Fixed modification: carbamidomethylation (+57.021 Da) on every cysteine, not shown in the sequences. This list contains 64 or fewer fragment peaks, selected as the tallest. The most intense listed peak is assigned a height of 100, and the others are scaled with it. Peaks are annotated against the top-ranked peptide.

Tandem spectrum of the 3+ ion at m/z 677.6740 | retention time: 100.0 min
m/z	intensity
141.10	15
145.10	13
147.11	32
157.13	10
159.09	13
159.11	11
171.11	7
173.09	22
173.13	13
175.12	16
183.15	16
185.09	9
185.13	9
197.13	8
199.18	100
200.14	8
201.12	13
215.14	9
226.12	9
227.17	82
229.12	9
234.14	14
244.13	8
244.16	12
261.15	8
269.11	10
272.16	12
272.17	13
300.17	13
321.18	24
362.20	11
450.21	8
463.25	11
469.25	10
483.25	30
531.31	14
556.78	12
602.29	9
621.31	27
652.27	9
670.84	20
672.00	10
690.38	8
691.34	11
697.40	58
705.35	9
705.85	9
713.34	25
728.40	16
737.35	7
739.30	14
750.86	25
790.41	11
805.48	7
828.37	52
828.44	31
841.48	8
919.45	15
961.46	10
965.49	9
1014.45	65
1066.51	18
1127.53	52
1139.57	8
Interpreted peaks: y1 +K = 147.11, y2 +S = 234.14, y3 +S = 321.18, y5 +PI = 531.31, y6 +C = 691.34, y7 +V = 790.41, y8 +E = 919.45, y9 +F = 1066.51, y10++ +H = 602.29, b6 = 697.40, b7 +M = 828.44, b8 +H = 965.49, b8++ = 483.25, b9++ +F = 556.78, b10++ +E = 621.31, b11++ +V = 670.84, b12++ +C = 750.86, precursor-NH3+++ = 672.00
Best hit: RLLAQDMHFEVCPISSK
Assignment confidence: 0.99
Alternative assignments: n/a
PTMs: only the fixed ones
Explained intensity: 31%
Bonds covered: 10 of 16
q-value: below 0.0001
Organism: Sparus aurata
Observed mass: 2030.000 Da

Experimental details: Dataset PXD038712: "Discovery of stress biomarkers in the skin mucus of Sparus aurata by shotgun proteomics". The sample was sourced from Sparus aurata. Sample details: material: skin mucus; treatment: hypoxia. Proteolysis: trypsin. Acquisition was done on Q Exactive.